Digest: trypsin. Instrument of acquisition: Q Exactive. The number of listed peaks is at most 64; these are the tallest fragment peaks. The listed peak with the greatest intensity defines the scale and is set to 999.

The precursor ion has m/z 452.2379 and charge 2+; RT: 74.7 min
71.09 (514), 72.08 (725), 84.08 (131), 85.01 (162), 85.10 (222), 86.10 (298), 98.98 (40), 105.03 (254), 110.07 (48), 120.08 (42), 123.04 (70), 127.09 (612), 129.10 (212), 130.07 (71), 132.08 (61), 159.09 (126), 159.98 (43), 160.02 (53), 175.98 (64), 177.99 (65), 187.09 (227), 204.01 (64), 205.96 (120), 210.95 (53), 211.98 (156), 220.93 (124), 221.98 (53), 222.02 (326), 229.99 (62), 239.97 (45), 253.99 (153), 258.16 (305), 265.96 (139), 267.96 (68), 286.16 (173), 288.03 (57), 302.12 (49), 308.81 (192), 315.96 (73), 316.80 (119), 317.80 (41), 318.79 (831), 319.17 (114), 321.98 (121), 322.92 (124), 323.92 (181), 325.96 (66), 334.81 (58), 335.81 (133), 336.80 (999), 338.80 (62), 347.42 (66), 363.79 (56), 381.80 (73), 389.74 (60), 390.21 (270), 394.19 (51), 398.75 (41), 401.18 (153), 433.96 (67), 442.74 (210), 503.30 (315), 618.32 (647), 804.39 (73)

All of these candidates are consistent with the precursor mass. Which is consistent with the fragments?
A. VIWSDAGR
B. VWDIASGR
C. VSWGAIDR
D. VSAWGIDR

Choice B, VWDIASGR. For the b and y ions, the match counts are 1 for A, 6 for B, 1 for C and 1 for D.

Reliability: 99%
Fragment assignments:
72.08,imm. V
618.32,y6
503.30,y5
258.16,a2
86.10,imm. L/I
390.21,y4
286.16,b2
401.18,b3
159.09,imm. W
319.17,y3
394.19,y7-17^2